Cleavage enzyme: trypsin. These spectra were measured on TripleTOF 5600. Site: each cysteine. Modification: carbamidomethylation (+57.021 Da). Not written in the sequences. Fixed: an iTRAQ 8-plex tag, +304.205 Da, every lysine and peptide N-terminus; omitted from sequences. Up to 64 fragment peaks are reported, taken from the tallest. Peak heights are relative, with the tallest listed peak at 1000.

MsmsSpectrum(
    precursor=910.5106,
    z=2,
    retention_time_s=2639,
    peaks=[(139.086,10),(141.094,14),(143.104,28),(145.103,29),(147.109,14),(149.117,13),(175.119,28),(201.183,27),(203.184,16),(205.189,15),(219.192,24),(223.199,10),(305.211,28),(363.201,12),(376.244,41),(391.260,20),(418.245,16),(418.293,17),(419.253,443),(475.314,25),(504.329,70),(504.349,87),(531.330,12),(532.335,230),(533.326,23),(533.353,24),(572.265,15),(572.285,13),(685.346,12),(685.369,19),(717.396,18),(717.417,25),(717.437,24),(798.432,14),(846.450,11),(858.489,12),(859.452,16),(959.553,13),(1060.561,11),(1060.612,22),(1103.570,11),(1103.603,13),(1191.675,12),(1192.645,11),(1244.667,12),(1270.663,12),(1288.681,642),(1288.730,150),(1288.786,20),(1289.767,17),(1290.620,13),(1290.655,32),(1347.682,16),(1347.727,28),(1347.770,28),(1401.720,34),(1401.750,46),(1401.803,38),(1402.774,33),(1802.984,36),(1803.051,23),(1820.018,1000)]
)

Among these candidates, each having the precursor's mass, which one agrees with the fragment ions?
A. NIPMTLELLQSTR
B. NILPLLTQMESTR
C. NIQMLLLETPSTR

A: NIPMTLELLQSTR.

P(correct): 99%
Assigned peaks:
m/z 175.119: y1
m/z 305.211: whole tag
m/z 363.201: y3
m/z 391.260: a1
m/z 419.253: b1
m/z 504.349: a2
m/z 532.335: b2
m/z 717.417: y6
m/z 959.553: y8
m/z 1060.612: y9
m/z 1103.603: b7
m/z 1270.663: y11-H2O
m/z 1288.681: y11
m/z 1401.803: y12
m/z 1820.018: p